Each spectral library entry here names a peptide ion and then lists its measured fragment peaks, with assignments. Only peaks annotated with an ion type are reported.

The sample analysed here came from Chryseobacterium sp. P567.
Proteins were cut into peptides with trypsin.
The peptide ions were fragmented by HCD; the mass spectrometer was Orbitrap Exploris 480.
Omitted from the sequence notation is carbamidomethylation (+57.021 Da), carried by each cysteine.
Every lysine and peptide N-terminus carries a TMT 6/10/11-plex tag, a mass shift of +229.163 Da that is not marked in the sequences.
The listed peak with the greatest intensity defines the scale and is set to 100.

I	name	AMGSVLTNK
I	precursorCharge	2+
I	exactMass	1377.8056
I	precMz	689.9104
230.170, 100 <tag ion>
273.213, 11 <a1>
301.207, 20 <b1>
376.275, 24 <y1>
404.254, 5 <a2>
432.247, 19 <b2>
489.269, 10 <b3>
490.318, 16 <y2>
548.304, 6 <a4>
576.300, 25 <b4>
591.366, 28 <y3>
647.375, 10 <a5>
657.357, 4 <b5-H2O>
675.369, 27 <b5>
680.904, 12 <prec-H2O++>
704.450, 29 <y4>
788.451, 23 <b6>
803.519, 8 <y5>
889.497, 12 <b7>
890.551, 7 <y6>
947.570, 19 <y7>
1003.542, 7 <b8>
1078.610, 14 <y8>
END
Match confidence: firm

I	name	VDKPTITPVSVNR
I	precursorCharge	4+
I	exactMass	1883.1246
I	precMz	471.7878
112.087, 2 <immonium R-NH3>
158.092, 3 <y1-NH3>
159.113, 6 <internal VS-CO>
169.133, 23 <internal PV-CO>
171.113, 4 <internal PT-CO>
175.119, 13 <y1>
181.098, 2 <internal PT-H2O>
187.108, 4 <internal VS>
197.128, 8 <internal PV>
199.108, 3 <internal PT>
215.139, 2 <internal TI>
230.170, 14 <tag ion>
266.150, 2 <internal PVS-H2O>
272.135, 10 <y2-NH3>
284.161, 6 <internal PVS>
289.161, 5 <y2>
301.243, 2 <a1>
329.239, 5 <b1>
336.195, 15 <y6++>
388.231, 6 <y3>
401.266, 54 <b3++>
444.266, 15 <b2>
449.792, 4 <b4++>
458.235, 4 <y4-NH3>
475.263, 64 <y4>
491.310, 33 <b5-H2O++>
500.316, 100 <b5++>
547.852, 5 <b6-H2O++>
556.367, 2 <internal KPT>
556.858, 44 <b6++>
574.331, 29 <y5>
598.376, 22 <b7-H2O++>
607.381, 20 <b7++>
653.373, 3 <y6-H2O>
654.360, 4 <y6-NH3>
671.383, 63 <y6>
772.430, 4 <y7>
END
Match confidence: firm

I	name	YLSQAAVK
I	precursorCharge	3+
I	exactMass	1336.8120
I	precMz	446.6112
136.076, 9 <immonium Y>
230.170, 47 <tag ion>
365.238, 5 <a1>
376.276, 100 <y1>
393.234, 28 <b1>
475.344, 51 <y2>
478.323, 5 <a2>
506.317, 28 <b2>
546.381, 32 <y3>
565.355, 3 <a3>
575.339, 30 <b3-H2O>
593.349, 23 <b3>
617.418, 17 <y4>
693.410, 9 <a4>
703.397, 6 <b4-H2O>
721.408, 37 <b4>
764.447, 3 <a5>
775.418, 4 <b5-NH3>
792.443, 15 <b5>
863.479, 4 <b6>
END
Match confidence: firm

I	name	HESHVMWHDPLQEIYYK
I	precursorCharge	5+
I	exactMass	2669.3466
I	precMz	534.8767
110.071, 10 <immonium H>
136.076, 100 <immonium Y>
183.149, 9 <internal PL-CO>
211.144, 4 <internal PL>
230.170, 9 <tag ion>
240.098, 2 <internal QE-H2O>
253.093, 5 <internal HD>
258.108, 6 <internal QE>
270.173, 4 <y2++>
339.203, 5 <internal PLQ>
351.680, 3 <b4-H2O++>
351.705, 2 <y3++>
360.685, 10 <b4++>
367.229, 2 <b1>
376.276, 48 <y1>
410.220, 7 <b5++>
439.173, 4 <internal WHD>
463.550, 26 <b9+++>
468.244, 3 <internal PLQE>
475.739, 5 <b6++>
495.901, 16 <b10+++>
496.273, 4 <b2>
539.339, 57 <y2>
568.779, 3 <b7++>
570.214, 4 <internal MWHD>
576.282, 9 <b12+++>
583.308, 4 <b3>
619.296, 4 <b13+++>
637.308, 6 <b8++>
685.816, 2 <b9-H2O++>
694.822, 49 <b9++>
702.402, 30 <y3>
720.364, 5 <b4>
743.347, 8 <b10++>
799.889, 16 <b11++>
819.430, 6 <b5>
863.918, 8 <b12++>
928.439, 7 <b13++>
950.471, 7 <b6>
1136.549, 5 <b7>
1388.636, 3 <b9>
END
Match confidence: firm

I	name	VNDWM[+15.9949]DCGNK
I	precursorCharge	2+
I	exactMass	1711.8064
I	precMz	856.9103
230.170, 25 <tag ion>
301.244, 7 <a1>
329.239, 8 <b1>
376.276, 5 <y1>
415.286, 2 <a2>
443.281, 4 <b2>
490.318, 1 <y2>
530.312, 1 <a3>
547.339, 4 <y3>
558.308, 24 <b3>
707.370, 13 <y4>
716.392, 11 <a4>
744.389, 4 <b4>
822.395, 4 <y5>
824.909, 100 <prec-CH4SO++>
827.422, 2 <b5-CH4SO>
848.393, 2 <prec-NH3++>
905.432, 5 <y6-CH4SO>
942.450, 9 <b6-CH4SO>
1006.445, 2 <b6>
1091.514, 11 <y7-CH4SO>
1102.477, 1 <b7-CH4SO>
1155.508, 2 <y7>
1206.539, 2 <y8-CH4SO>
1273.544, 1 <b9-CH4SO>
1274.536, 1 <b9-CH4SO M+1>
1320.582, 6 <y9-CH4SO>
1384.583, 1 <y9>
END
Match confidence: firm

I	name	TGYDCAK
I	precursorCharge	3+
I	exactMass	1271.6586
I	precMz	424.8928
133.043, 38 <immonium C(cam)>
136.076, 43 <immonium Y>
230.170, 27 <tag ion>
251.103, 2 <internal YD-CO>
276.065, 2 <internal DC>
279.098, 2 <internal YD>
303.223, 2 <a1>
304.176, 3 <y3++>
331.218, 8 <b1>
359.249, 2 <y1-NH3>
360.245, 3 <a2>
370.229, 2 <b2-H2O>
376.276, 100 <y1>
388.240, 51 <b2>
447.313, 68 <y2>
523.308, 23 <a3>
551.303, 52 <b3>
590.318, 2 <y3-NH3>
607.344, 15 <y3>
666.329, 55 <b4>
722.371, 2 <y4>
798.364, 5 <a5>
826.360, 4 <b5>
END
Match confidence: firm